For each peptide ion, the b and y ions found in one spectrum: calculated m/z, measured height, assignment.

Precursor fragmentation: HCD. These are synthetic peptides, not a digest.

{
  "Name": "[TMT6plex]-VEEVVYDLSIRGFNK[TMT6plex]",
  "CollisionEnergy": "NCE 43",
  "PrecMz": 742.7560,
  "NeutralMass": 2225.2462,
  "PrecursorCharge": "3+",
  "peaks": {"587.324": [100, "b3"], "582.359": [91, "y8++"], "686.392": [80, "b4"], "785.461": [55, "b5"], "329.239": [54, "b1"], "694.409": [53, "y4"], "458.281": [52, "b2"], "1063.551": [36, "b7"], "376.276": [35, "y1"], "490.319": [32, "y2"], "637.387": [12, "y3"], "949.515": [9, "y14++"], "948.524": [8, "b6"], "1163.710": [7, "y8"], "770.938": [6, "y11++"], "820.472": [6, "y12++"], "1441.800": [6, "y10"], "425.758": [5, "y5++"], "482.301": [5, "y6++"], "721.404": [5, "y10++"], "1278.737": [5, "y9"], "525.817": [4, "y7++"], "639.872": [4, "y9++"], "884.993": [4, "y13++"], "766.930": [3, "b11++"], "850.510": [3, "y5"], "1050.626": [3, "y7"], "1176.635": [3, "b8"], "1540.869": [3, "y11"], "925.996": [2, "b14++"], "1263.667": [2, "b9"], "963.594": [1, "y6"]}
}

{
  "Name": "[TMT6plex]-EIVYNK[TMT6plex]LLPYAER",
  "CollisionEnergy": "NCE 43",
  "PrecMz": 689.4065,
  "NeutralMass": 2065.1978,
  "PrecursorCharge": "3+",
  "peaks": {"359.213": [100, "b1"], "175.119": [96, "y1"], "603.368": [77, "b6++"], "472.297": [70, "b2"], "635.315": [57, "y5"], "659.910": [56, "b7++"], "571.365": [54, "b3"], "716.452": [31, "b8++"], "748.399": [24, "y6"], "734.429": [21, "b4"], "861.483": [15, "y7"], "375.199": [10, "y3"], "848.472": [10, "b5"], "304.162": [8, "y2"], "666.896": [6, "y9++"], "538.262": [5, "y4"], "854.503": [5, "y12++"], "797.961": [4, "y11++"], "1495.847": [4, "y10"], "846.510": [3, "b10++"], "609.874": [2, "y8++"], "946.550": [2, "b12++"], "1218.741": [2, "y8"], "1332.784": [2, "y9"]}
}

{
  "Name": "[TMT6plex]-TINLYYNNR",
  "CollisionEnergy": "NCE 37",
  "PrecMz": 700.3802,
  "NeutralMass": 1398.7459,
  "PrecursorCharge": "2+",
  "peaks": {"331.218": [100, "b1"], "558.345": [82, "b3"], "671.429": [82, "b4"], "834.492": [57, "b5"], "444.302": [48, "b2"], "175.119": [47, "y1"], "956.458": [29, "y7"], "1069.542": [28, "y8"], "729.331": [22, "y5"], "842.416": [17, "y6"], "566.268": [15, "y4"], "997.556": [15, "b6"], "403.205": [10, "y3"], "289.162": [9, "y2"], "1111.599": [6, "b7"]}
}

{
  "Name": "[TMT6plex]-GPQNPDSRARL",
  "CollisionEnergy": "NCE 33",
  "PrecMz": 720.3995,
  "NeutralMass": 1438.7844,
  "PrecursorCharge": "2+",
  "peaks": {"654.852": [100, "b10++"], "838.426": [50, "b6"], "602.373": [44, "y5"], "626.346": [13, "b4"], "287.192": [6, "b1"], "359.240": [5, "y3"], "577.307": [5, "y10++"], "288.203": [3, "y2"], "512.303": [3, "b3"], "814.453": [3, "y7"], "1152.596": [2, "b9"]}
}

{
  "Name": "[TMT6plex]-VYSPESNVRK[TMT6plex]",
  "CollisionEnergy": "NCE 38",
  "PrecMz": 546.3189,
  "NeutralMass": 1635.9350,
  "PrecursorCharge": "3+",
  "peaks": {"416.764": [100, "y5++"], "654.859": [98, "y9++"], "376.276": [77, "y1"], "579.334": [74, "b3"], "329.239": [46, "b1"], "805.429": [42, "b5"], "492.302": [28, "b2"], "529.811": [28, "y7++"], "573.327": [23, "y8++"], "631.341": [14, "b9++"], "1058.616": [14, "y7"], "892.461": [9, "b6"], "316.226": [8, "y3++"], "1006.504": [8, "b7"], "1145.648": [8, "y8"], "1308.711": [6, "y9"], "373.248": [5, "y4++"], "1105.573": [3, "b8"]}
}

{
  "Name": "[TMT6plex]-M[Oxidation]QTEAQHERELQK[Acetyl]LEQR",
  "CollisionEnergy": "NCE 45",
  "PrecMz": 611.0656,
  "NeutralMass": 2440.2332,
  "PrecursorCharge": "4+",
  "peaks": {"303.178": [100, "y2"], "175.119": [76, "y1"], "545.304": [52, "y4"], "377.206": [43, "b1"], "715.410": [37, "y5"], "432.220": [36, "y3"], "754.402": [26, "y11++"], "505.264": [22, "b2"], "685.873": [18, "y10++"], "735.354": [18, "b4"], "843.468": [15, "y6"], "956.552": [14, "y7"], "606.312": [11, "b3"], "1085.595": [10, "y8"], "818.432": [9, "y12++"], "621.352": [8, "y9++"], "853.950": [7, "y13++"], "918.472": [7, "y14++"], "503.271": [6, "y11+++"]}
}

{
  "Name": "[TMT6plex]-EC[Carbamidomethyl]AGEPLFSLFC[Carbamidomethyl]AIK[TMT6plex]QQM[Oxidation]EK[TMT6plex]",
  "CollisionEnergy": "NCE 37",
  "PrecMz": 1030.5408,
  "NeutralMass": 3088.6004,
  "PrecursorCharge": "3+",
  "peaks": {"776.345": [100, "b5"], "376.276": [30, "y1"], "359.213": [29, "b1"], "986.481": [24, "b7"], "519.243": [22, "b2"], "647.302": [19, "b4"], "590.281": [18, "b3"], "505.318": [14, "y2"], "1091.576": [10, "b15++"], "1133.550": [9, "b8"], "1220.582": [8, "b9"], "873.397": [6, "b6"], "1219.634": [6, "b17++"], "652.354": [5, "y3"], "908.471": [5, "y5"], "1155.605": [5, "b16++"], "633.368": [4, "y6++"], "780.412": [3, "y4"], "878.978": [3, "y10++"], "1333.666": [3, "b10"], "1480.734": [3, "b11"], "689.910": [2, "y7++"], "725.429": [2, "y8++"], "805.444": [2, "y9++"], "935.520": [2, "y11++"], "1157.639": [2, "y15++"], "1711.802": [2, "b13"]}
}

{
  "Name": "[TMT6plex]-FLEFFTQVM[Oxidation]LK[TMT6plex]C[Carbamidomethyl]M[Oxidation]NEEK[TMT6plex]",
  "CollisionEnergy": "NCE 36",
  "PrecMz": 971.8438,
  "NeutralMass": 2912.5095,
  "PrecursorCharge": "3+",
  "peaks": {"950.491": [100, "y11++"], "619.365": [42, "b3"], "377.239": [32, "b1"], "376.276": [28, "y1"], "766.434": [28, "b4"], "913.502": [22, "b5"], "490.323": [20, "b2"], "1142.608": [18, "b7"], "1014.550": [16, "b6"], "1241.677": [16, "b8"], "505.318": [14, "y2"], "748.404": [10, "y4"], "634.361": [6, "y3"], "930.031": [4, "b11++"], "1055.470": [4, "y6"], "1388.712": [4, "b9"], "763.410": [2, "y8++"], "1010.046": [2, "b12++"], "1269.628": [2, "b16++"]}
}

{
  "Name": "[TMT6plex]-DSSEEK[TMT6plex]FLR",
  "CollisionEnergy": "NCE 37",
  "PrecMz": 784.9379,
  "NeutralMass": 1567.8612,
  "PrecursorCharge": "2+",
  "peaks": {"612.843": [100, "y8++"], "1224.679": [86, "y8"], "175.119": [68, "y1"], "1394.757": [65, "b8"], "345.197": [47, "b1"], "792.529": [47, "y4"], "697.882": [37, "b8++"], "777.346": [37, "b5"], "921.572": [34, "y5"], "648.304": [30, "b4"], "641.340": [29, "b7++"], "1137.646": [19, "y7"], "1281.673": [19, "b7"], "1134.604": [17, "b6"], "567.806": [15, "b6++"], "432.229": [11, "b2"], "435.271": [11, "y3"], "519.261": [11, "b3"], "396.768": [8, "y4++"], "461.290": [8, "y5++"], "288.203": [7, "y2"], "569.327": [3, "y7++"]}
}

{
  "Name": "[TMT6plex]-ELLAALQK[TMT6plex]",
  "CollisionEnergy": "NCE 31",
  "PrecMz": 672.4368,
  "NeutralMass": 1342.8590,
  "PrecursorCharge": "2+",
  "peaks": {"585.381": [100, "b3"], "759.493": [99, "y5"], "656.418": [80, "b4"], "688.456": [78, "y4"], "472.297": [75, "b2"], "727.455": [74, "b5"], "359.213": [70, "b1"], "872.577": [67, "y6"], "504.334": [63, "y2"], "617.418": [60, "y3"], "985.661": [52, "y7"], "376.276": [51, "y1"], "840.539": [48, "b6"], "968.598": [26, "b7"]}
}

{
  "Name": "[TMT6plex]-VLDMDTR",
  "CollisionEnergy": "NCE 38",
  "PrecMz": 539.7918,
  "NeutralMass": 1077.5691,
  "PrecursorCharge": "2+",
  "peaks": {"276.167": [100, "y2"], "803.417": [39, "b5"], "557.350": [22, "b3"], "329.239": [11, "b1"], "175.119": [10, "y1"], "522.234": [8, "y4"], "442.323": [5, "b2"], "688.390": [5, "b4"], "750.345": [3, "y6"]}
}

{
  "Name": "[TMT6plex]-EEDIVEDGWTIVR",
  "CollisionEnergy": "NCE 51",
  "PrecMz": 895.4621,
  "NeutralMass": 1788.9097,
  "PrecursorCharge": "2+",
  "peaks": {"603.282": [100, "b3"], "175.119": [41, "y1"], "359.213": [23, "b1"], "716.366": [19, "b4"], "488.255": [15, "b2"], "274.187": [7, "y2"], "731.420": [7, "y6"], "815.435": [6, "b5"], "387.271": [4, "y3"], "1059.504": [3, "b7"], "944.477": [2, "b6"], "488.319": [1, "y4"], "1116.526": [1, "b8"]}
}